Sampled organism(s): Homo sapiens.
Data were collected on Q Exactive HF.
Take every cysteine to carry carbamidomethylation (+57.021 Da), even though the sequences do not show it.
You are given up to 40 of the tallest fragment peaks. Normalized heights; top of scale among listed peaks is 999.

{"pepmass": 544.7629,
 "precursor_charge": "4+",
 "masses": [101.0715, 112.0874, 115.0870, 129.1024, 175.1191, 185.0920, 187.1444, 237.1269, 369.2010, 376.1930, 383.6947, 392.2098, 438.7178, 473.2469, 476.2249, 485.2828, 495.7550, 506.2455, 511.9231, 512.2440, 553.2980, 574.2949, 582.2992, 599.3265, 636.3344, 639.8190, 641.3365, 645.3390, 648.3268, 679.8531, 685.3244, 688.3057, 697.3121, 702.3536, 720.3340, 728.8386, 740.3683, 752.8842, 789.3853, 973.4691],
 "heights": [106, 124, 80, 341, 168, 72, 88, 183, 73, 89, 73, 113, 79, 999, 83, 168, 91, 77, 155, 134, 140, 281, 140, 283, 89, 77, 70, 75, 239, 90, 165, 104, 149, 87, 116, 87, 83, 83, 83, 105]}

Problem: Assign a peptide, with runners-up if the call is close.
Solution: RKAENPSPRS(+79.97)PSSQTPNSR
Match confidence: 95%

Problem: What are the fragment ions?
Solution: 101.0715 [Imm-Q]; 112.0874 [Imm-R-NH3]; 175.1191 [y1]; 185.0920 [int. PS]; 237.1269 [y4²⁺]; 376.1930 [y3]; 383.6947 [b7-NH3²⁺]; 392.2098 [b7²⁺]; 473.2469 [y4]; 485.2828 [b4]; 553.2980 [b10-H3PO4²⁺]; 574.2949 [y5]; 582.2992 [b5-NH3]; 599.3265 [b5]; 645.3390 [b12-H3PO4²⁺]; 648.3268 [y12-H3PO4²⁺]; 685.3244 [y6-NH3]; 688.3057 [y12-H2O²⁺]; 697.3121 [y12²⁺]; 702.3536 [y6]; 728.8386 [b13-H2O²⁺]; 740.3683 [y14-H3PO4²⁺]; 752.8842 [b14-H3PO4²⁺]; 789.3853 [y7]; 973.4691 [y9]

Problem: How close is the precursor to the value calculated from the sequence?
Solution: The error is +2.0 ppm, given a calculated m/z of 544.7618.

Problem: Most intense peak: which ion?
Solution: Ion: y4. m/z: 473.2469. Corresponds to the last 4 residues (PNSR), charge 1+.

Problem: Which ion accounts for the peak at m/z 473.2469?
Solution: The peak at m/z 473.2469 is y4: the last 4 residues (PNSR), charge 1+.